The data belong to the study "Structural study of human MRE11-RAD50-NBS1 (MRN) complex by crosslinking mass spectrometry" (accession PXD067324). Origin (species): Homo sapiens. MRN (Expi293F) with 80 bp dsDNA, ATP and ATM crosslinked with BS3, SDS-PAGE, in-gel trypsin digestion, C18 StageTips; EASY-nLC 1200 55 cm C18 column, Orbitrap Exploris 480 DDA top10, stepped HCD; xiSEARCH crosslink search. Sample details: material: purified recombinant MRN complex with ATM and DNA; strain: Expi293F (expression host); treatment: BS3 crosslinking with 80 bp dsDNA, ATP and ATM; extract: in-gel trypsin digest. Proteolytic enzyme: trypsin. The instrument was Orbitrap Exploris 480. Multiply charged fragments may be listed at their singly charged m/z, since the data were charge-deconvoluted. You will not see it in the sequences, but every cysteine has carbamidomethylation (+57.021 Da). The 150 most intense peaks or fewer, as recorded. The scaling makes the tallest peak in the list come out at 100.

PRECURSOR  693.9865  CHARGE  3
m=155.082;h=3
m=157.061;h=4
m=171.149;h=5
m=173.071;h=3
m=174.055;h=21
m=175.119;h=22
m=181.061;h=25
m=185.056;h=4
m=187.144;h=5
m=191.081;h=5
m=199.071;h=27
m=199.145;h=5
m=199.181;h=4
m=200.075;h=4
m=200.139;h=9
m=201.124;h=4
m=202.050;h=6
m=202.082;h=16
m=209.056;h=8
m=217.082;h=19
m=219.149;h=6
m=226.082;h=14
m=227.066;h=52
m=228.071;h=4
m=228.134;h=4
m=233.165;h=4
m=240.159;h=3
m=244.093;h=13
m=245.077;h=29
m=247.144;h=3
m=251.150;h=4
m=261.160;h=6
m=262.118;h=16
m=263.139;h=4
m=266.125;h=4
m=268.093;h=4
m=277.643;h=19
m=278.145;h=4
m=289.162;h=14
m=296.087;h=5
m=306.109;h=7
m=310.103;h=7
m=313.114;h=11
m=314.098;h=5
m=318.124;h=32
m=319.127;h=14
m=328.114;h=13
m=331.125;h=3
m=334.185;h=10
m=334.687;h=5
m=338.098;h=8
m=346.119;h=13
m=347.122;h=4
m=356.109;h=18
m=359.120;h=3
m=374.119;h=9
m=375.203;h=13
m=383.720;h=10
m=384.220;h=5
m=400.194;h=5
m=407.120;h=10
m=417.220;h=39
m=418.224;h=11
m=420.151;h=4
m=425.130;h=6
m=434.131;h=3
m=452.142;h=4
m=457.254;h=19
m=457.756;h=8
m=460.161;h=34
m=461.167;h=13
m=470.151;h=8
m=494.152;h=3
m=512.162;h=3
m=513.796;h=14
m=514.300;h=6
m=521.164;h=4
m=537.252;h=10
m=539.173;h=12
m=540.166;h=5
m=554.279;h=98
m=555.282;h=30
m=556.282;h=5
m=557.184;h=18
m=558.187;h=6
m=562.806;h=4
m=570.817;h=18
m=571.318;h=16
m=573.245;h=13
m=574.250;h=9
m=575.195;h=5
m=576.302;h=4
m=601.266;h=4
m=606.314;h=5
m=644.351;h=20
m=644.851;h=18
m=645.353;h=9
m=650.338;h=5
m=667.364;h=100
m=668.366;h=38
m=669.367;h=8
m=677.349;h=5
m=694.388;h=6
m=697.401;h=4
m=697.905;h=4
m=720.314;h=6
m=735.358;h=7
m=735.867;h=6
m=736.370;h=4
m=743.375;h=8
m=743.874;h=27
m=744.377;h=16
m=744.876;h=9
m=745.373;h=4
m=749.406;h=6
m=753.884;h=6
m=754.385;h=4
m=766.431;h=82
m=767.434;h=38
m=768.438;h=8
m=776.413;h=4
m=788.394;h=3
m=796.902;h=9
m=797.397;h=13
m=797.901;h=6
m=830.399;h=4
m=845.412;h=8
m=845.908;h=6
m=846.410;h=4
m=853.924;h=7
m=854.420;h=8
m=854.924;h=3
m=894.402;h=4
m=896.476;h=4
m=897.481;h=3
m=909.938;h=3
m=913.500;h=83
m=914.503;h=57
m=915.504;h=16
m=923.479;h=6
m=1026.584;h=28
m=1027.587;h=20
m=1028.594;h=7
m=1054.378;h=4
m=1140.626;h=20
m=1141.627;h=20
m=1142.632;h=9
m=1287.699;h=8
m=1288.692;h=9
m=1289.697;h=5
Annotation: y5+ (667.364); y4+ (554.279); y7+ (913.500); y6+ (766.431); y7+ isotope (914.503); b2-H2O+ (227.066); y3+ (417.220); y6+ isotope (767.434); y5+ isotope (668.366); y4+ isotope (555.282); b2+ (245.077); y8+ (1026.584); y1+ (175.119); y9+ isotope (1141.627); y8+ isotope (1027.587); y10++ (644.351); y9+ (1140.626); y7++ (457.254); a2+ (217.082); y4++ (277.643); y10++ isotope (644.851); y9++ (570.817); b3-H2O+ (356.109); b5-H2O+ (557.184); int FN (262.118); int NS (202.082); y9++ isotope (571.318); y7+ 2nd isotope (915.504); int EN-H2O (226.082); y2+ (289.162); y8++ (513.796); int EN (244.093); y12++ isotope (797.397); y6-NH3++ (375.203); y3+ isotope (418.224); int ENS-H2O (313.114); y6++ (383.720); y5++ (334.185); y4-NH3+ (537.252); y9+ 2nd isotope (1142.632); y12++ (796.902); y10+ isotope (1288.692); int NL-CO (200.139); b3+ (374.119); y10++ 2nd isotope (645.353); y13++ isotope (854.420); y5+ 2nd isotope (669.367); y10+ (1287.699); y6+ 2nd isotope (768.438); y7++ isotope (457.756); y13-NH3++ (845.412); b4-H2O+ (470.151); int SW(diox) (306.109); y13++ (853.924); y8+ 2nd isotope (1028.594); y13-NH3++ isotope (845.908); b5-H2O+ isotope (558.187); int LF (261.160); y8++ isotope (514.300); y6-NH3+ (749.406); int FV-CO (219.149); y12++ 2nd isotope (797.901); y3-NH3+ (400.194); y5-NH3+ (650.338); y10+ 2nd isotope (1289.697); y4+ 2nd isotope (556.282); b5+ (575.195); y6++ isotope (384.220); y5++ isotope (334.687); b2-H2O+ isotope (228.071); int NL (228.134); y7-NH3+ (896.476); b8+ (1054.378); y4++ isotope (278.145); int NSW(diox) (420.151); y13-NH3++ 2nd isotope (846.410); int LF-CO (233.165); int IH (251.150); int HQ (266.125); int ENS (331.125); y7-NH3+ isotope (897.481); int DEN (359.120); y13++ 2nd isotope (854.924); y12-NH3++ (788.394); int FV (247.144); y14-NH3++ (909.938)
Proposed peptides:
1. EDENSW(diox)FNLFVIHQNR, probability 90%
Calculated mass: 2078.9446 Da; Mass error: -3.3 ppm; Bonds covered: 14 of 15; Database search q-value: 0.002; Source protein: Double-strand break repair protein MRE11 (MRE11, P49959); Position in protein: 205-220; Residues the ladder does not order: E1-D2